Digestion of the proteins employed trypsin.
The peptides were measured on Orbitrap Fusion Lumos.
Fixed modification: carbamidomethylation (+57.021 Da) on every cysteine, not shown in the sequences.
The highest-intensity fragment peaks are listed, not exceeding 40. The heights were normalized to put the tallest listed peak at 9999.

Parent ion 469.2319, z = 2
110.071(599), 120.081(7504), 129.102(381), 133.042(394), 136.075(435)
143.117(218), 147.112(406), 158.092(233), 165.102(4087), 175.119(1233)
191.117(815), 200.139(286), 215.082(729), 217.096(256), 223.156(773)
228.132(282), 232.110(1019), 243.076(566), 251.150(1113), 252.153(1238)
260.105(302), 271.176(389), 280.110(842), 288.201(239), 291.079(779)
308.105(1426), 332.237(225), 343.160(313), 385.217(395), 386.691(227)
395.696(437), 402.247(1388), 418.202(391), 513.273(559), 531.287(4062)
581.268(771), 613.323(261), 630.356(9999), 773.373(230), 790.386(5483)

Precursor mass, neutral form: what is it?
First m/z − 1.00728, then × 2: 936.449 Da.

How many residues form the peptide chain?
Length: 7 residues.

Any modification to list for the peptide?
No reportable modification.

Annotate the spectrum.
120.081 = imm. F | 133.042 = imm. C(cam) | 158.092 = y(1)-NH3 | 175.119 = y(1) | 200.139 = int(NI-CO) | 228.132 = int(NI) | 232.110 = int(CV-CO) | 260.105 = int(CV) | 271.176 = y(2)-NH3 | 280.110 = a(2) | 288.201 = y(2) | 308.105 = b(2) | 343.160 = int(VEN) | 385.217 = y(3)-NH3 | 386.691 = y(6)-H2O^2 | 395.696 = y(6)^2 | 402.247 = y(3) | 513.273 = y(4)-H2O | 531.287 = y(4) | 613.323 = y(5)-NH3 | 630.356 = y(5) | 790.386 = y(6)

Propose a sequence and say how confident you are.
FCVENIR, probability 0.99

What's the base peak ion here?
At m/z 630.356: y(5), corresponding to the last 5 residues (VENIR), charge 1+.

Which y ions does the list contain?
y1, y2, y3, y4, y5 and y6.

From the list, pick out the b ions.
b2.

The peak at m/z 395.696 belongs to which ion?
m/z 395.696: y(6)^2, the last 6 residues (CVENIR), charge 2+.